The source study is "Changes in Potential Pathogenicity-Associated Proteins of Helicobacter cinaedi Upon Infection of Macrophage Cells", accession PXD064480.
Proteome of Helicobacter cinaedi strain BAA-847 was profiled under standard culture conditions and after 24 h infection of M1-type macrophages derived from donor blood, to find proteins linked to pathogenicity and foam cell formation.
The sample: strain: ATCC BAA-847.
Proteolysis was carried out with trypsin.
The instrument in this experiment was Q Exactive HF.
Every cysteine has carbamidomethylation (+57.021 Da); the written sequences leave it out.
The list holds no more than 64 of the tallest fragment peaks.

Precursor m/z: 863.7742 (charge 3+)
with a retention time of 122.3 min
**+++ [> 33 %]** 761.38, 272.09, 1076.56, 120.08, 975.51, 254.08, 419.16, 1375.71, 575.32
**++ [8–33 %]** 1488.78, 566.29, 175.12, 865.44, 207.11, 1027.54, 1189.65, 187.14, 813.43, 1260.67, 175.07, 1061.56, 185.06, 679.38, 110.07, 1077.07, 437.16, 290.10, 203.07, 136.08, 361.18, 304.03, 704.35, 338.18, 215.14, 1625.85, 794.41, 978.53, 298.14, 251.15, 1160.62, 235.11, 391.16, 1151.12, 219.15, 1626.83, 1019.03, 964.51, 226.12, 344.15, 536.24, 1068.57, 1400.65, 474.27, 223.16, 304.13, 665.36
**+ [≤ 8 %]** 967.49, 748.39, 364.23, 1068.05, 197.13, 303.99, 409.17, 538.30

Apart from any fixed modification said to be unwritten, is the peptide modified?
Yes. The peptide carries the following: deamidation on N6.

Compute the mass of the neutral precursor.
2588.301 Da, the result of (m/z minus 1.00728) times 3.

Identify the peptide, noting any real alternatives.
1. DSSFVN[+0.9840]SILHLDALTITGETLGER 90%

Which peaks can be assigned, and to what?
y1: 175.12
y3: 361.18
y4: 474.27
y5: 575.32
y6: 704.35
y7: 761.38
y9: 975.51
y10: 1076.56
y11: 1189.65
y12: 1260.67
y13: 1375.71
y14: 1488.78
y15: 1625.85
y15++: 813.43
y19++: 1027.54
y20++: 1077.07
b2: 203.07
b3: 290.10
b4: 437.16
b5: 536.24
b13: 1400.65
y3-NH3: 344.15
y19-NH3++: 1019.03
y20-NH3++: 1068.57
b2-H2O: 185.06
b3-H2O: 272.09
b4-H2O: 419.16
a2: 175.07
a4: 409.17
int LT-CO: 187.14
int LT-H2O: 197.13
int SF-CO: 207.11
int LT: 215.14
int LH-CO: 223.16
int SF: 235.11
int LH: 251.15
int ILH: 364.23
imm(H): 110.07
imm(F): 120.08

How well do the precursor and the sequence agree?
The calculated m/z is 863.7729, so the error is +1.5 ppm.

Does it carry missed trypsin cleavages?
No site was missed.